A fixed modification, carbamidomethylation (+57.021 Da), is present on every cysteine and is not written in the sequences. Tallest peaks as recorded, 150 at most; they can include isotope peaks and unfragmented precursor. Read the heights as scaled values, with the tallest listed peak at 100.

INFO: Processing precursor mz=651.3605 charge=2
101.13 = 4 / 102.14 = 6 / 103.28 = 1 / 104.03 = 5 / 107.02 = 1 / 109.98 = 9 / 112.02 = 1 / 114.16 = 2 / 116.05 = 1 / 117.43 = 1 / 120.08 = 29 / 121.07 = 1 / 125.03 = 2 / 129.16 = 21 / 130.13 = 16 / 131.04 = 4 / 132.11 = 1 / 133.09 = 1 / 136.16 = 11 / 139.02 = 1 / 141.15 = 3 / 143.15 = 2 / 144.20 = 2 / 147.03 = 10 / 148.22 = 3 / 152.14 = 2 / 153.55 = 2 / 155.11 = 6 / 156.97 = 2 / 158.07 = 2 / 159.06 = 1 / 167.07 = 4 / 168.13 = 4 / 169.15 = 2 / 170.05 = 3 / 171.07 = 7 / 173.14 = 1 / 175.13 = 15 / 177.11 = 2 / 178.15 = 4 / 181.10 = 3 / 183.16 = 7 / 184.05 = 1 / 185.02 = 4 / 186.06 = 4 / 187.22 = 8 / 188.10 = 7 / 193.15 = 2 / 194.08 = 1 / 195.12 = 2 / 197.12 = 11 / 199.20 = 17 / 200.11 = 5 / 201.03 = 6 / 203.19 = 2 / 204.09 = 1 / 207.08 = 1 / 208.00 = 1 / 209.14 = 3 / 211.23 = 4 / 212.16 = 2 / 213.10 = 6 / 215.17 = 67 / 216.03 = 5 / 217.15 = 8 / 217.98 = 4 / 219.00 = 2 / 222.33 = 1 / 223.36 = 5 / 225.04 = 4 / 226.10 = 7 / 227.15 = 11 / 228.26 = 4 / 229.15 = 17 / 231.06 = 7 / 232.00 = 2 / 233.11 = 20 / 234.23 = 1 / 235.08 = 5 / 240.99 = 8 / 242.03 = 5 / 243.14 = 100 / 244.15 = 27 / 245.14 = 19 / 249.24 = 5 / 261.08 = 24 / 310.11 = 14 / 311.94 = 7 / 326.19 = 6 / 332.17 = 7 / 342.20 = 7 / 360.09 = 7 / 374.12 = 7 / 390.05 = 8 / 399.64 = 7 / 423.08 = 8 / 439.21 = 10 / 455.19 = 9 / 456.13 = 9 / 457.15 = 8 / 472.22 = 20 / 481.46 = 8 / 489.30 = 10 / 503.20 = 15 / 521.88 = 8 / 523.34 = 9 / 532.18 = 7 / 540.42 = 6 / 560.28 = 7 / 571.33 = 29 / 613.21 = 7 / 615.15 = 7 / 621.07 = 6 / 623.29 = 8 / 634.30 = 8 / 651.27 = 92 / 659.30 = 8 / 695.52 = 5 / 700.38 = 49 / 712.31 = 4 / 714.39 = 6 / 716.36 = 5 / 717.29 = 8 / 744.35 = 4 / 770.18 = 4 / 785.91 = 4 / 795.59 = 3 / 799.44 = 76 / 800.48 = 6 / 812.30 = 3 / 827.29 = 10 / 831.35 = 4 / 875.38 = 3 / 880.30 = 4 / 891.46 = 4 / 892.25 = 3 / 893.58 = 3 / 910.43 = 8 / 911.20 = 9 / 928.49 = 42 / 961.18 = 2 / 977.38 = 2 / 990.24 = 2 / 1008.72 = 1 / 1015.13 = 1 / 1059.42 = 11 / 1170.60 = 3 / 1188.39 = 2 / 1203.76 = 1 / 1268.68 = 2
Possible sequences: {"IEMEVEVALLR": 0.99}
Chemical formula: C57H100N14O18S | Monoisotopic mass: 1300.7061 Da | Precursor mass error: +0.3 ppm | Intensity explained: 36% | Cleavages seen: 7 of 10 | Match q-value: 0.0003 | Neutral mass: 1300.706 Da
Fragment ions:
M immonium 104.03
y1+ 175.13
a2+ 215.17
b2-H2O+ 225.04
b2+ 243.14
b3+ 374.12
y4-NH3+ 455.19
y4+ 472.22
b4+ 503.20
y5+ 571.33
y6+ 700.38
y7+ 799.44
y7+ M+1 800.48
b7-H2O+ 812.30
y8-H2O+ 910.43
y8+ 928.49
y9+ 1059.42
y10-H2O+ 1170.60

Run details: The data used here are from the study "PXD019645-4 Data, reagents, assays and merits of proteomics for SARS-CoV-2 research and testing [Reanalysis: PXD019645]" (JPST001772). Digestion: trypsin. Data acquired on Orbitrap Fusion Lumos. Fragment tolerance: 0.5 m/z.